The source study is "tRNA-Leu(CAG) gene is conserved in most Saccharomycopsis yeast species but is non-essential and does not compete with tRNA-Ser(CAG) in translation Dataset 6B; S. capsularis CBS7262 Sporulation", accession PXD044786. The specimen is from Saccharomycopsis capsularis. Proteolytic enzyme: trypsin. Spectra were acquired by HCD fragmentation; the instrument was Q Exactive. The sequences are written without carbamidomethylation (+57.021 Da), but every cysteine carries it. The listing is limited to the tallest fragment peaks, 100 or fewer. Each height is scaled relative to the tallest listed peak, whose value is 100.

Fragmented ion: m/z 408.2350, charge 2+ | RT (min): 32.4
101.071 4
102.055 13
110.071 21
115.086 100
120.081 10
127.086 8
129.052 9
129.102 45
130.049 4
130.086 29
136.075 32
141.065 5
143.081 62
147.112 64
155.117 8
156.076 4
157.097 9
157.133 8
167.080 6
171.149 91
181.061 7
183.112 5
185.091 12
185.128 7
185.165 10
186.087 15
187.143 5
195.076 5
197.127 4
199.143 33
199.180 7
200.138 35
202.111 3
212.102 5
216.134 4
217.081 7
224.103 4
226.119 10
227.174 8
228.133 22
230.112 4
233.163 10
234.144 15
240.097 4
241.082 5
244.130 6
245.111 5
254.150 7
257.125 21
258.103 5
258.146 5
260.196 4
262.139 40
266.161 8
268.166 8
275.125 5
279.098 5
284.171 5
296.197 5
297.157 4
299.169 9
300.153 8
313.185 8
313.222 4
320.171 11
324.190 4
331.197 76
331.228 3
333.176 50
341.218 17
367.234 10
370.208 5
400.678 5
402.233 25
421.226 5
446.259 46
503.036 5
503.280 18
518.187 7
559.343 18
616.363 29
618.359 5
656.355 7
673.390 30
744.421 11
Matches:
1. AANLLADK	0.99
Molecular formula: C35H62N10O12 | Share of listed intensity explained: 43% | Bond coverage: 7 of 7 | Source protein: Proteasome core particle subunit alpha 6 (DASC09_039890, A0AAV5QPP7) | Precursor neutral mass: 814.455 Da
Matched peaks: y1 147.112 | y2 262.139 | y3 333.176 | y4 446.259 | y5 559.343 | y6 673.390 | y7 744.421 | b2 143.081 | b3 257.125 | b4 370.208 | y1-H2O 129.102 | y1-NH3 130.086 | y2-H2O 244.130 | y2-NH3 245.111 | y6-NH3 656.355 | b3-NH3 240.097 | a2 115.086 | ANL internal 299.169 | LAD internal 300.153 | NLL internal 341.218